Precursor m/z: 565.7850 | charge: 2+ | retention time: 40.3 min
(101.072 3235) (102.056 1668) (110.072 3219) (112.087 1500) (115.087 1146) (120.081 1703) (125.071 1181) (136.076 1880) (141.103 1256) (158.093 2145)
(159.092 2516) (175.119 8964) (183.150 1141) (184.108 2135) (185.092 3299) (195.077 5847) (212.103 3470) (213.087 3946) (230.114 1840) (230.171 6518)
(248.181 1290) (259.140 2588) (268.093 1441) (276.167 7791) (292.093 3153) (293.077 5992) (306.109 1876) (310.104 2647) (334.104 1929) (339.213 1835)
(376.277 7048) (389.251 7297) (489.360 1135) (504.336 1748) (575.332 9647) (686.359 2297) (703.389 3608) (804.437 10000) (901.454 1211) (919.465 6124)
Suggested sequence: NPDTQWLTR
Posterior probability: 0.99
Also possible: none found
Elemental formula: C49H75N15O16
Explained intensity: 66%
Bonds covered: 7 of 8
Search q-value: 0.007
From protein: Ribosomal protein L15 (RPL15, I3JVR4)
Residues: 145-153
Organism: Oreochromis niloticus
Matched peaks: Q immonium 101.07; R-NH3 immonium 112.09; y1-NH3 158.09; W immonium 159.09; y1 175.12; a2 184.11; int. PD-CO 185.09; b2-NH3 195.08; b2 212.10; int. PD 213.09; int. TQ 230.11; y2-NH3 259.14; y2 276.17; b3-NH3 310.10; y3 389.25; y4 575.33; y5-NH3 686.36; y5 703.39; y6 804.44; y7-H2O 901.45; y7 919.47

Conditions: In terms of species, the sample is from Oreochromis niloticus niloticus. enzyme=trypsin. The instrument was Q Exactive, and the fragmentation method was HCD.